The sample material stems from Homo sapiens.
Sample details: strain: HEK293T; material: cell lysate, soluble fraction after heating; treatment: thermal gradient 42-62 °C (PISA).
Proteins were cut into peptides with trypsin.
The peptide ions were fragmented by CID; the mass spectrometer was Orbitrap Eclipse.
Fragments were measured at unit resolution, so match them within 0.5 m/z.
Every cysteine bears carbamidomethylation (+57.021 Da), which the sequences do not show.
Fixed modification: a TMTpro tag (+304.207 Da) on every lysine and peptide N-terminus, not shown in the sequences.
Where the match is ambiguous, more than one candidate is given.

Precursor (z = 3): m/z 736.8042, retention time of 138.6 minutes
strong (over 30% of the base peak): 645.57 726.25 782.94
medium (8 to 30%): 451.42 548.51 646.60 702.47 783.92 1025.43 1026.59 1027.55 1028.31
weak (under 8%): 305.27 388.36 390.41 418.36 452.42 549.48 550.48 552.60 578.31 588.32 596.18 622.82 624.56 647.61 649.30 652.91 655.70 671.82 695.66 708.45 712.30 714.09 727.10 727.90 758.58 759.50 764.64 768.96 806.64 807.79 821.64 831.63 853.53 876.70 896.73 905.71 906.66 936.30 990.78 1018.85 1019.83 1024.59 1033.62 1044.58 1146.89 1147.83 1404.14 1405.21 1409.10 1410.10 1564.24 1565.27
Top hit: ICLDVLKLPPK - 99%
Mods: only the fixed ones
Elemental formula: C84[13C]21H181N17[15N]6O24S
Monoisotopic mass: 2207.3897 Da
Error: +0.5 ppm
Bond coverage: 8 of 10
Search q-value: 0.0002
Protein: Ubiquitin-conjugating enzyme E2 T (UBE2T, Q9NPD8)
Position in protein: 85-95
Species: Homo sapiens
Neutral mass: 2207.391 Da
Order not shown by the fragments: C2-D4
Peak labels: [(451.42, "y1"), (548.51, "y2"), (645.57, "y3"), (758.58, "y4"), (596.18, "y5^2+"), (702.47, "y7^2+"), (418.36, "b1"), (806.64, "b4"), (905.71, "b5"), (1018.85, "b6"), (726.25, "b7^2+"), (1564.24, "b8"), (782.94, "b8^2+"), (390.41, "a1"), (550.48, "a2"), (452.42, "y1 13C"), (549.48, "y2 13C"), (646.60, "y3 13C"), (759.50, "y4 13C"), (906.66, "b5 13C"), (1019.83, "b6 13C")]